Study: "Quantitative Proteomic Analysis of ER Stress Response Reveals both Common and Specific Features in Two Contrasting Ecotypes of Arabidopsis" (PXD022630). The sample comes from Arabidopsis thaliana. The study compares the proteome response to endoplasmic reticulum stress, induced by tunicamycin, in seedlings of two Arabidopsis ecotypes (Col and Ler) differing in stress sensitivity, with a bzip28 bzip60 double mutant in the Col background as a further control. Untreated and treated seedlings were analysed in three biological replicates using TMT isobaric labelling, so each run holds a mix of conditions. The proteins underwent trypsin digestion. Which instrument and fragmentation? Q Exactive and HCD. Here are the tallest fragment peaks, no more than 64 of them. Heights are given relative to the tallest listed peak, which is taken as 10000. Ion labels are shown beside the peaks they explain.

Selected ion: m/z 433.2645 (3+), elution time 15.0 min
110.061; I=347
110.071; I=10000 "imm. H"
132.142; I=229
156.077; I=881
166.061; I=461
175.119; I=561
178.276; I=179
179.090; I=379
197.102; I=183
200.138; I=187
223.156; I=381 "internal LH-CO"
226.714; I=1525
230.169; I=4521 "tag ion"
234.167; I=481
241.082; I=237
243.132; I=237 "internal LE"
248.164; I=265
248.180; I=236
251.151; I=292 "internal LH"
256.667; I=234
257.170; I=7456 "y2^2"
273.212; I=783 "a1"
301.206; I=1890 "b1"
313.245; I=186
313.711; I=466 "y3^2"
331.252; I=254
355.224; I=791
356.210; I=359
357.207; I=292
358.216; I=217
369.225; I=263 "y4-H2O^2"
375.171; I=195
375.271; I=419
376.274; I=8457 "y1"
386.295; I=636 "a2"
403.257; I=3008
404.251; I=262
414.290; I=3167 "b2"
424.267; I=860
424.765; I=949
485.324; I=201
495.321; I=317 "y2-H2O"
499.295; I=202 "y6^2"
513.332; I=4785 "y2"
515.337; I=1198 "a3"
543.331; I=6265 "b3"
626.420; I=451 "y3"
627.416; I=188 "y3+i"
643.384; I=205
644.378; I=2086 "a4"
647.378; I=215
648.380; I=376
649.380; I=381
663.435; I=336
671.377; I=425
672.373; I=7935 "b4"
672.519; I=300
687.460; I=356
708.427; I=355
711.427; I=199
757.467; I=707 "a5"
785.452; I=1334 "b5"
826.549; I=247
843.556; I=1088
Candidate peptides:
1) [TMT6plex]-ALEELHK[TMT6plex] | 0.99
Elemental formula: C53[13C]8H102N12[15N]2O16
Theoretical neutral mass: 1296.7807 Da
Intensity explained: 77%
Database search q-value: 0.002
Neutral mass: 1296.772 Da